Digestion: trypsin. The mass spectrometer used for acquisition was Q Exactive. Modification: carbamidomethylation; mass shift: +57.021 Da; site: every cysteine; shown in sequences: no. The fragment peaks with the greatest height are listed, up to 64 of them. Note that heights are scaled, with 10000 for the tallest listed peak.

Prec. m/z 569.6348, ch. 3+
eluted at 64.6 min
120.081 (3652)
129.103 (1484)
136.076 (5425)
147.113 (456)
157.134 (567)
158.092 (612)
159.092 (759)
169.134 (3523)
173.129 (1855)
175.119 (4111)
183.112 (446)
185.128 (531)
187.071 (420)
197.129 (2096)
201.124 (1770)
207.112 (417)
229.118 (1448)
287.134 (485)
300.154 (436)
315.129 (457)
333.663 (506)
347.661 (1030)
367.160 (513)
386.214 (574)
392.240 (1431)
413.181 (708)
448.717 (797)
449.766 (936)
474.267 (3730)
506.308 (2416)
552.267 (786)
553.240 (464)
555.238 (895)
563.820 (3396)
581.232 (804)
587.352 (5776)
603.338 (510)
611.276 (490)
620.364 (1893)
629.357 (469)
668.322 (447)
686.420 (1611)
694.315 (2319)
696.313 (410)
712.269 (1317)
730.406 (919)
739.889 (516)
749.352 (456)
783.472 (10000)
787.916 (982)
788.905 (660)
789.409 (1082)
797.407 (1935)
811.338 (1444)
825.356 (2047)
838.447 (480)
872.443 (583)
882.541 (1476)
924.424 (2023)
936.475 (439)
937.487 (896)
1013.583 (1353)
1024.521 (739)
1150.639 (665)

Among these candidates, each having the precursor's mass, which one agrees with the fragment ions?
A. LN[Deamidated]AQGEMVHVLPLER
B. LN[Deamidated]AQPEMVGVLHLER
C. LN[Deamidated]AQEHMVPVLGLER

Candidate C: LN[Deamidated]AQEHMVPVLGLER. How many b and y ions match? 5 for A, 5 for B and 18 for C.

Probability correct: 99%
Annotated peaks: {"y7": 783.472, "y5": 587.352, "y1": 175.119, "y4": 474.267, "VP-CO internal": 169.134, "b6": 694.315, "VP internal": 197.129, "b7": 825.356, "b8": 924.424, "y14++": 797.407, "a2": 201.124, "y6": 686.420, "y8": 882.541, "b2": 229.118, "y7++": 392.240, "y9": 1013.583, "b6++": 347.661, "b10-NH3++": 552.267, "b7++": 413.181, "y10": 1150.639, "y1-NH3": 158.092, "y13++": 739.889, "y2-NH3": 287.134, "N[Deamidated]AQ internal": 315.129, "b3": 300.154, "N[Deamidated]A internal": 187.071}